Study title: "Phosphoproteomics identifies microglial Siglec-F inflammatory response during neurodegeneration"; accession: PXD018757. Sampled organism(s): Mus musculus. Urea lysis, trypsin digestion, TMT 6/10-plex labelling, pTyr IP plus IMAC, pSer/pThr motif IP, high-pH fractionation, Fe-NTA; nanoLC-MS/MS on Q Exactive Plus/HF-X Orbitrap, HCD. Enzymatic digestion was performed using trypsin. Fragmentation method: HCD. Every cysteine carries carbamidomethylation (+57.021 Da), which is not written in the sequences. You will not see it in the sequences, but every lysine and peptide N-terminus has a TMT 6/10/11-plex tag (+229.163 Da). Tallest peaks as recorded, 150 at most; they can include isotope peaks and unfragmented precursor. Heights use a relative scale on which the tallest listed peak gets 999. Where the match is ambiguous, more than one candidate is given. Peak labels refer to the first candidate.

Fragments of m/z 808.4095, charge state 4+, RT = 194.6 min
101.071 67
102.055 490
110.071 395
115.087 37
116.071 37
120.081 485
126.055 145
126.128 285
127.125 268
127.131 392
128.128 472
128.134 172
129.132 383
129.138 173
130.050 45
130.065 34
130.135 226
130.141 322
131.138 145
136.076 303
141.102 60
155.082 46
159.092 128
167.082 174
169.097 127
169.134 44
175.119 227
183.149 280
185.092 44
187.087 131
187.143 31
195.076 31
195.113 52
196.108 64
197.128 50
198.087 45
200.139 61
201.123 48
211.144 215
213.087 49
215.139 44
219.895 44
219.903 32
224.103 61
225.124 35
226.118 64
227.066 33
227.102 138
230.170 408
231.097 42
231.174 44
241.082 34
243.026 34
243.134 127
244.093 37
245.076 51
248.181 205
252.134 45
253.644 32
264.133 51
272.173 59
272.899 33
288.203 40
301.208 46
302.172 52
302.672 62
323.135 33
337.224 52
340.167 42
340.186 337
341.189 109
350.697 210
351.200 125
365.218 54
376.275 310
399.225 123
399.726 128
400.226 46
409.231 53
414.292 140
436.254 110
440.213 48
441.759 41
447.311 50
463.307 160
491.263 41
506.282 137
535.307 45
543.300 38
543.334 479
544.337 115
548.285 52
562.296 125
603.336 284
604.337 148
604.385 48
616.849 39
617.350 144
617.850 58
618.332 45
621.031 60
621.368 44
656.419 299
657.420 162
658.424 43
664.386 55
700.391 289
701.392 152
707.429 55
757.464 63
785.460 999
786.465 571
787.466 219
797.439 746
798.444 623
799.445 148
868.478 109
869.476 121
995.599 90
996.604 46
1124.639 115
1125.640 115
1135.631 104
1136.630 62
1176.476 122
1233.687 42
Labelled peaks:
102.055: immonium E
110.071: immonium H
126.128: tag reporter
127.125: tag reporter
127.131: tag reporter
128.128: tag reporter
128.134: tag reporter
129.132: tag reporter
129.138: tag reporter
130.135: tag reporter
130.141: tag reporter
131.138: tag reporter
141.102: int AP-CO
155.082: int PG
169.097: int AP
175.119: y1
183.149: int PL-CO
195.113: int PP
211.144: int PL
215.139: int LE-CO
225.124: int LE-H2O
227.102: int EP
230.170: intact tag
231.174: intact tag iso1
243.134: int LE
252.134: int PPG
253.644: y4^2
301.208: b1
302.172: y5^2
340.186: int LEP
341.189: int LEP iso1
350.697: y6^2
351.200: y6^2 iso1
365.218: int PPGL
399.225: y7^2
399.726: y7^2 iso1
400.226: y7^2 iso2
409.231: y3
414.292: b2
436.254: int PPGLA
506.282: y4
543.334: b3
544.337: b3 iso1
603.336: y5
604.337: y5 iso1
616.849: y12^2
656.419: b4
657.420: b4 iso1
658.424: b4 iso2
700.391: y6
701.392: y6 iso1
757.464: a5
785.460: b5
786.465: b5 iso1
787.466: b5 iso2
797.439: y7
798.444: y7 iso1
799.445: y7 iso2
868.478: y8
869.476: y8 iso1
995.599: b7
996.604: b7 iso1
1124.639: b8
1125.640: b8 iso1
1135.631: y11
1136.630: y11 iso1
Top candidate: ALELEPLELEGS[Phospho]LAGS[Phospho]PPGLAPPPPPHR
Chance of being right: 99%
Modifications: phosphorylation on S12 and phosphorylation on S16
Elemental formula: C137[13C]4H227N34[15N]O47P2
Explained intensity: 74%
Bond coverage: 16 of 27
Species: Mus musculus